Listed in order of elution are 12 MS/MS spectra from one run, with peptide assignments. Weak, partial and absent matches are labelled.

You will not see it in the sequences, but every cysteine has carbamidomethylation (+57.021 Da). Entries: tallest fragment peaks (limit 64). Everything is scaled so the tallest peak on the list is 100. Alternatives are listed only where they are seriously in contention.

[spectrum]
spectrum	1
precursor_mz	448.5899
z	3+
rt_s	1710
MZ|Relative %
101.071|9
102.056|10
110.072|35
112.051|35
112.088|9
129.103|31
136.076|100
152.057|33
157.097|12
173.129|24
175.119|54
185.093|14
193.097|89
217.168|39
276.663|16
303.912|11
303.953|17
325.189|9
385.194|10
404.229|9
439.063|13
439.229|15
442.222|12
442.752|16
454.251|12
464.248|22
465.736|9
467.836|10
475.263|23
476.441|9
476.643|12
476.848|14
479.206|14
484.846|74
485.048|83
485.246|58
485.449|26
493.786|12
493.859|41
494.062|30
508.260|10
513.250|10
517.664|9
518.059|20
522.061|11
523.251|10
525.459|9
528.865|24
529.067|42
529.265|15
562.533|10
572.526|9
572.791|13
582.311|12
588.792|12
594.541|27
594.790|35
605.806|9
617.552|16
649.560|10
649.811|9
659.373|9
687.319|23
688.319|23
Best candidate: KTQPPPLQAAHR
Certainty: 90%
Modified residues: none | Theoretical neutral mass: 1342.7470 Da | Error: +0.7 ppm | Matched intensity: 12% | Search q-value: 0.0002 | Protein: Collagen alpha-3(VI) chain (Col6a3, E9PWQ3) | Location: 3194-3205
Fragment annotation: immonium Q 101.071, immonium H 110.072, immonium R-17 112.088, y1 175.119, b5^2+ 276.663, b6^2+ 325.189, y4 454.251, y9^2+ 493.786, y5 582.311

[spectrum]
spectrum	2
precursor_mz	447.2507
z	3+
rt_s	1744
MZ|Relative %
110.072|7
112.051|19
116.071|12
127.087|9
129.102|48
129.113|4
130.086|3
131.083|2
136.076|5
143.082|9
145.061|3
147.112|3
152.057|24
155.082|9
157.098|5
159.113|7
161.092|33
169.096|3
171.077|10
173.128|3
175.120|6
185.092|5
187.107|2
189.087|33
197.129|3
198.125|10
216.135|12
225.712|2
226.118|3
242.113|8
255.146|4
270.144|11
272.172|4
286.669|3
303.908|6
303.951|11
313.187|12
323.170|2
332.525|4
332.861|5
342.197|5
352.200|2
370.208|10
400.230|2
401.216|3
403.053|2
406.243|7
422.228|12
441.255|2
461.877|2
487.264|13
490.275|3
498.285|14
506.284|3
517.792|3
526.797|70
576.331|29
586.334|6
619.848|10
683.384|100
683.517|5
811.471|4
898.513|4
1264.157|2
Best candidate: TSVGPSKPVSQPR
Certainty: 99%
Modified residues: none | Theoretical neutral mass: 1338.7256 Da | Error: +3.5 ppm | Matched intensity: 76% | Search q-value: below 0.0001 | Protein: Spindlin-1 (Spin1, Q61142) | Location: 38-50
Fragment annotation: internal GP-28 127.087, internal VG-28 129.102, immonium R 129.113, internal GP 155.082, internal VG 157.098, internal SV-28 159.113, a2 161.092, internal SV-18 169.096, b2-18 171.077, y1 175.120, internal PS 185.092, internal SV 187.107, b2 189.087, internal PV 197.129, internal QP-28 198.125, internal SK 216.135, internal QP 226.118, internal GPS 242.113, y2-17 255.146, b3-18 270.144, y2 272.172, internal PSK 313.187, y6^2+ 342.197, internal GPSK 370.208, y3 400.230, y7^2+ 406.243, y4 487.264, y9^2+ 498.285, y10-18^2+ 517.792, y10^2+ 526.797, y11^2+ 576.331, y5 586.334, y12^2+ 619.848, y6 683.384, y7 811.471, y8 898.513

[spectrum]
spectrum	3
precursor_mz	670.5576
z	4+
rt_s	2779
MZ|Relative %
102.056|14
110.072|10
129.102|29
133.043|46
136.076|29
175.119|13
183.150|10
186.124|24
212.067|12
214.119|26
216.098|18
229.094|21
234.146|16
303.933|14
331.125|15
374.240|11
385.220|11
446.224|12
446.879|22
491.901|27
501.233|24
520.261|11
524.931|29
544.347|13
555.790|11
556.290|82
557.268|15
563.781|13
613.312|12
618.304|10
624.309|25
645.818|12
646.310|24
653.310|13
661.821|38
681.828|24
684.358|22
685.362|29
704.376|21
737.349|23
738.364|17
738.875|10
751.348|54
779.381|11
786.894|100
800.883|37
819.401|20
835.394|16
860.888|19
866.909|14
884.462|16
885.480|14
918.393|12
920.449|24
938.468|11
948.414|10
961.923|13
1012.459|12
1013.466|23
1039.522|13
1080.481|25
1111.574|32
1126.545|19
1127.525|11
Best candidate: QTSDGLSEECPLAGESGGKDSKPDSK
Certainty: 90%
Modified residues: only the fixed ones | Theoretical neutral mass: 2678.1977 Da | Error: +1.3 ppm | Matched intensity: 24% | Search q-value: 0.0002 | Protein: Aftiphilin (Aftph, Q80WT5) | Location: 500-525
Fragment annotation: immonium E 102.056, y1-18 129.102, immonium C(cam) 133.043, y2 234.146, y4 446.224, y16^3+ 524.931, y13^2+ 646.310, y14^2+ 681.828, y15^2+ 738.364, y16^2+ 786.894, y17^2+ 866.909

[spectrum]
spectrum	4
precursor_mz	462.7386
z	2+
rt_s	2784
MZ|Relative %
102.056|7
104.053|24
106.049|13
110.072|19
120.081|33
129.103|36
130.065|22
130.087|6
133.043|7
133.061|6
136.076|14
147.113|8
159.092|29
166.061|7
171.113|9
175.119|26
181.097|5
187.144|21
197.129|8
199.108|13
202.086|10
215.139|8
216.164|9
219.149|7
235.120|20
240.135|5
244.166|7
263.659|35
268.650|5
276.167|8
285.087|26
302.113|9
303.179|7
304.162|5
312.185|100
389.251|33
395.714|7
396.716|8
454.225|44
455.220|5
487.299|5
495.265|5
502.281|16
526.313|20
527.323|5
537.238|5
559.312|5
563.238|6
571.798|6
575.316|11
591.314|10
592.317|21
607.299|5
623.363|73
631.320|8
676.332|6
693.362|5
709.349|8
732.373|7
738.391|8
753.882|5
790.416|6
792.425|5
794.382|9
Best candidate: WDPHLTR
Certainty: 99%
Modified residues: none | Theoretical neutral mass: 923.4613 Da | Error: +1.4 ppm | Matched intensity: 50% | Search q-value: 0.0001 | Protein: Mannosyl-oligosaccharide glucosidase (Mogs, Q80UM7) | Location: 459-465
Fragment annotation: immonium H 110.072, immonium W 159.092, y1 175.119, internal LT-28 187.144, internal LT-18 197.129, internal LT 215.139, internal PH 235.120, y4^2+ 263.659, y2 276.167, b2 302.113, y5-18^2+ 303.179, y5^2+ 312.185, y3 389.251, p-17^2+ 454.225, y4 526.313, y5 623.363, y6 738.391

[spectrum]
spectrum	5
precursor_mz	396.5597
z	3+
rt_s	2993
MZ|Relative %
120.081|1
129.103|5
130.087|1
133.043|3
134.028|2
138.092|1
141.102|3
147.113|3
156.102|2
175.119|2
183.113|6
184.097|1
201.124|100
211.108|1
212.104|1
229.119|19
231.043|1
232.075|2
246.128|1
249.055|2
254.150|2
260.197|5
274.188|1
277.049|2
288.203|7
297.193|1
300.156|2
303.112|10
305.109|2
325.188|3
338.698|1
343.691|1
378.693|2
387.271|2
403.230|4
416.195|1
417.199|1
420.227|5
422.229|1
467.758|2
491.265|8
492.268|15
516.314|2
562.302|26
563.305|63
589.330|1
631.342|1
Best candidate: VKELESDLVR
Certainty: 90%
Modified residues: none | Theoretical neutral mass: 1186.6558 Da | Error: +1.3 ppm | Matched intensity: 3% | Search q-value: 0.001 | Protein: Golgin subfamily A member 4 (Golga4, Q91VW5) | Location: 1867-1876
Fragment annotation: y1 175.119, y2 274.188, b6^2+ 343.691, y3 387.271, y5 589.330

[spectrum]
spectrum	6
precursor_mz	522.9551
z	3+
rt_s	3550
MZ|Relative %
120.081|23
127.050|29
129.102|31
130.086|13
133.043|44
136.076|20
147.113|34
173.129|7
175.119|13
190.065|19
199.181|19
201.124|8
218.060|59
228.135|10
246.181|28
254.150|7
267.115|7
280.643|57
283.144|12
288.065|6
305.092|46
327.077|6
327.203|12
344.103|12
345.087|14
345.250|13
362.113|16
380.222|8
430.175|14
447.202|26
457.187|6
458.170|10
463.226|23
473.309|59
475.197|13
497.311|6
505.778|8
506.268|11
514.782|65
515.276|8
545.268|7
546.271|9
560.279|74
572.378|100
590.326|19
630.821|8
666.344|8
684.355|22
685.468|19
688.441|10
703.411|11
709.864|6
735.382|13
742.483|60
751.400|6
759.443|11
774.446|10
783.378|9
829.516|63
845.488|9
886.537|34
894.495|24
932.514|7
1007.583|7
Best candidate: KLEPSEPLLPGGSSR
Certainty: 90%
Modified residues: none | Theoretical neutral mass: 1565.8413 Da | Error: +1.4 ppm | Matched intensity: 17% | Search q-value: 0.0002 | Protein: Rho guanine nucleotide exchange factor 16 (Arhgef16, Q3U5C8) | Location: 565-579
Fragment annotation: y1 175.119, y6^2+ 280.643, y5 463.226, y6 560.279, b6-18 666.344, b6 684.355, b8 894.495, b9 1007.583
Apparently also in the isolation window: CGSGIVGAVVK (2+), giving y1 147.113, b2 218.060, y2 246.181, b3 305.092, y3 345.250, b4 362.113, y5 473.309, b5 475.197, y6 572.378, y8 742.483, y9 829.516, y10 886.537

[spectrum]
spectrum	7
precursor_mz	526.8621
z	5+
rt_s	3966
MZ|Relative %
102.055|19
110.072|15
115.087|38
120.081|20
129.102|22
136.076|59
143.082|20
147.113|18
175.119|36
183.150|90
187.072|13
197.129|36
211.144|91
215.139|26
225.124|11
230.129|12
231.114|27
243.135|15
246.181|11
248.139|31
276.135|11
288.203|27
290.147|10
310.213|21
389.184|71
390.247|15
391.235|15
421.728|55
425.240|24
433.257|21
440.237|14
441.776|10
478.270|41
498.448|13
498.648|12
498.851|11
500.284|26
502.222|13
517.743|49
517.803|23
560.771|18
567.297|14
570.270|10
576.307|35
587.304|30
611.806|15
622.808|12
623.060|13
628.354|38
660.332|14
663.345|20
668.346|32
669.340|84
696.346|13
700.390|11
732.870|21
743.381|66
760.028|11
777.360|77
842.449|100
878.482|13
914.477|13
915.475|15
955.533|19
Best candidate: AAPIHEQTLYKEEPCYIFHQR
Certainty: 90%
Modified residues: only the fixed ones | Theoretical neutral mass: 2629.2747 Da | Error: -0.2 ppm | Matched intensity: 18% | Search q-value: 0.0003 | Protein: Large ribosomal subunit protein mL37 (Mrpl37, Q921S7) | Location: 90-110
Fragment annotation: immonium E 102.055, immonium H 110.072, a2 115.087, immonium F 120.081, immonium Y 136.076, b2 143.082, y1 175.119, y3 440.237, y19^5+ 498.448, y19^5+ iso1 498.648, y19^5+ iso2 498.851, y8^2+ 560.771, y4 587.304, y5 700.390, y17^3+ 760.028
Apparently also in the isolation window: RLYPPSAEYPDLR (3+), giving y2 288.203, b3 433.257, y4 500.284, y5 663.345, b8 914.477

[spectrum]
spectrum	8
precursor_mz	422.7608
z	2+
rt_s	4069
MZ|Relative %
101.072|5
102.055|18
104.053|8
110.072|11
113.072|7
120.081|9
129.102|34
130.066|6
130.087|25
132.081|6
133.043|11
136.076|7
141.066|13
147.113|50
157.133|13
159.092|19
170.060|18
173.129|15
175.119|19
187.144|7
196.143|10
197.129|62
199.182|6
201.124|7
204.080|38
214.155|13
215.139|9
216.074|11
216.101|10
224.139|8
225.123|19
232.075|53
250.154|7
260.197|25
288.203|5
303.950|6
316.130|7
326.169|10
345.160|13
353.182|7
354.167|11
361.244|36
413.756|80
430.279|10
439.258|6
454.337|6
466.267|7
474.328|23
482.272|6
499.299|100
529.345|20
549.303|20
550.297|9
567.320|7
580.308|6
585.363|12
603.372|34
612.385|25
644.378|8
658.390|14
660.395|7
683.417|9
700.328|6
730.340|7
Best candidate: QLELTLK
Certainty: 99%
Modified residues: none | Theoretical neutral mass: 843.5066 Da | Error: +0.6 ppm | Matched intensity: 38% | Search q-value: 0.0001
Fragment annotation: a1 101.072, immonium E 102.055, y1-18 129.102, y1-17 130.087, y1 147.113, a2 214.155, b2-18 224.139, b2-17 225.123, y2 260.197, b3-18 353.182, b3-17 354.167, y3 361.244, p-18^2+ 413.756, b4-18 466.267, y4 474.328, b5-18 567.320, y5-18 585.363, y5 603.372

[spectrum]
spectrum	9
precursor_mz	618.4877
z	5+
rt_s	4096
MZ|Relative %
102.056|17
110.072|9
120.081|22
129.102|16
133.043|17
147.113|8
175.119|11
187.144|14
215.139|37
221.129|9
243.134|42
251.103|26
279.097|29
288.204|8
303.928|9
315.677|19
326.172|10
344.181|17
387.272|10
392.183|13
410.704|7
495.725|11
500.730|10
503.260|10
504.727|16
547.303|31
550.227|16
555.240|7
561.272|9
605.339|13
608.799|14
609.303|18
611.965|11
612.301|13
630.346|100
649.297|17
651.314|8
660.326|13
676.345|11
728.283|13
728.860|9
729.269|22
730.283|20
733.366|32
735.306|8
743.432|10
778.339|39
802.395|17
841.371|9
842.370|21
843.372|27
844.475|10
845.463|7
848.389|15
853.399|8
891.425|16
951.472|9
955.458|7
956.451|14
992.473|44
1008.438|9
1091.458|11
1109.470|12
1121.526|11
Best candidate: EGGHIVYDHLPTPSSPHESENEECVRI
Certainty: 90%
Modified residues: only the fixed ones | Theoretical neutral mass: 3087.3992 Da | Error: +0.9 ppm | Matched intensity: 21% | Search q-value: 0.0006 | Protein: Arginase-2, mitochondrial (Arg2, O08691) | Location: 328-354
Fragment annotation: a1 102.056, immonium H 110.072, immonium C(cam) 133.043, y2 288.204, y3 387.272, b9-18^2+ 495.725, b9^2+ 504.727, y4 547.303, b10^2+ 561.272, b12-18^2+ 651.314, b12^2+ 660.326, y5 676.345, y20^3+ 778.339, b8-18 853.399, b9 1008.438, b10 1121.526

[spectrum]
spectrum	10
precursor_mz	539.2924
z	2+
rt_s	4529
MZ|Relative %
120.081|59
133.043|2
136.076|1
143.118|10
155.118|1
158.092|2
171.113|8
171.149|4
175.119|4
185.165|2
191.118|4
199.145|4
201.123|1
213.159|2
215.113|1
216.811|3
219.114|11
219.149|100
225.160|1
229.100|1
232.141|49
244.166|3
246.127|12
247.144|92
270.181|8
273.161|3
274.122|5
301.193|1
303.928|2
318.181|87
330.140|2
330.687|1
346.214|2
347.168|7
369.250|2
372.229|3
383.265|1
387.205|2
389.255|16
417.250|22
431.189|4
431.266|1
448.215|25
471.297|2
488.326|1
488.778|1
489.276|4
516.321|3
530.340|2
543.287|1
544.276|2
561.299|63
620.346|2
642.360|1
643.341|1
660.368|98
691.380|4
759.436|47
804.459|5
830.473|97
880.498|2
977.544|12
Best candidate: CLLAFTQPK
Certainty: 90%
Modified residues: only the fixed ones | Theoretical neutral mass: 1076.5689 Da | Error: +1.3 ppm | Matched intensity: 11% | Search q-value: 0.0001 | Protein: Tetranectin (Clec3b, P43025) | Location: 81-89
Fragment annotation: immonium F 120.081, a1 133.043, y2 244.166, a2 246.127, b2 274.122, y3 372.229, b3 387.205, y5 620.346, y6 691.380, y7 804.459
Apparently also in the isolation window: VFAVVITDGR (2+), giving y1 175.119, y2 232.141, b2 247.144, b3 318.181, y3 347.168, b4 417.250, y4 448.215, b5 516.321, y5 561.299, y6 660.368, y7 759.436, y8 830.473, y9 977.544

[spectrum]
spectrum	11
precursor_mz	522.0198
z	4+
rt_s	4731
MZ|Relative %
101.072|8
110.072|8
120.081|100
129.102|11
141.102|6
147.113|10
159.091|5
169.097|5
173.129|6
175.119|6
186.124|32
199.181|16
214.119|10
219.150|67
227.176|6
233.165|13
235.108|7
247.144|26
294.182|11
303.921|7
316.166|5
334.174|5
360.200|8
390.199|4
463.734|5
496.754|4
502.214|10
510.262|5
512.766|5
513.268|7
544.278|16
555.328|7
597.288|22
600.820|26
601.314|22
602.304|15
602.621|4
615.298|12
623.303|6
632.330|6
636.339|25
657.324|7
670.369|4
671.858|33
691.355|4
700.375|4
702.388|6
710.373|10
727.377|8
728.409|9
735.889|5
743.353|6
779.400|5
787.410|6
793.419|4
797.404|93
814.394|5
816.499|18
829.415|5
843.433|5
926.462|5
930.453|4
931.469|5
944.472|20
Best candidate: KEDELQAALLRAEEEGGAR
Certainty: 90%
Modified residues: none | Theoretical neutral mass: 2084.0498 Da | Error: +0.1 ppm | Matched intensity: 22% | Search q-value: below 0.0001 | Protein: Myosin-14 (Myh14, Q6URW6) | Location: 1109-1127
Fragment annotation: immonium Q 101.072, y1 175.119, y4 360.200, b4 502.214, y10^2+ 544.278, b5-18 597.288, y11^2+ 600.820, b5 615.298, y12^2+ 636.339, y13^2+ 671.858, y14-17^2+ 727.377, y14^2+ 735.889, b6 743.353, b7 814.394

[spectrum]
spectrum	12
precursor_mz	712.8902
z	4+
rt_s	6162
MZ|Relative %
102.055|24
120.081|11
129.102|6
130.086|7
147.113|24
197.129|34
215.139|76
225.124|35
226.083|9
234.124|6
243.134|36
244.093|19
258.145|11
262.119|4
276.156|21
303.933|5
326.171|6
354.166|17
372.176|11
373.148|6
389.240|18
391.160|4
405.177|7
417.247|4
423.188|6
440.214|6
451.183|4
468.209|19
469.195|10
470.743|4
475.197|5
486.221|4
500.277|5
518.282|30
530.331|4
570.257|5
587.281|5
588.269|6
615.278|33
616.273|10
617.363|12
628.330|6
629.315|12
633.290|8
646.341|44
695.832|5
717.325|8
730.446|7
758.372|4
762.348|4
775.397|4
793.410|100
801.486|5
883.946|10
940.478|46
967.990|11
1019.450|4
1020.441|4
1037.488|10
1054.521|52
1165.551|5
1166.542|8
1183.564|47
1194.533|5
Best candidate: LVTFLQHQQREEEAGPALALSLIER
Certainty: 80%
Also possible: LTVFLQHQQREEEAGPALALSLIER (prob. 10%)
Fragment annotation (top candidate): immonium E 102.055, immonium F 120.081, y3 417.247, y4 530.331, y5 617.363, y6 730.446, y7 801.486, b15^2+ 883.946, b17^2+ 967.990
Apparently also in the isolation window: ELENFFQELEK (2+), giving y1 147.113, b2 243.134, y2 276.156, b3 372.176, y3 389.240, b4 486.221, y4 518.282, b5 633.290, y5 646.341, y6 793.410, y7 940.478, y8 1054.521, y9 1183.564

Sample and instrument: The material is from Mus musculus. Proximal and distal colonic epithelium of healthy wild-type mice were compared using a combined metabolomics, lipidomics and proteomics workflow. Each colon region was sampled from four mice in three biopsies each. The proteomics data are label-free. Conditions of this sample: genotype: wild type; health: healthy. Cleavage enzyme: trypsin. Fragmentation was carried out by HCD, with Q Exactive HF-X as the instrument.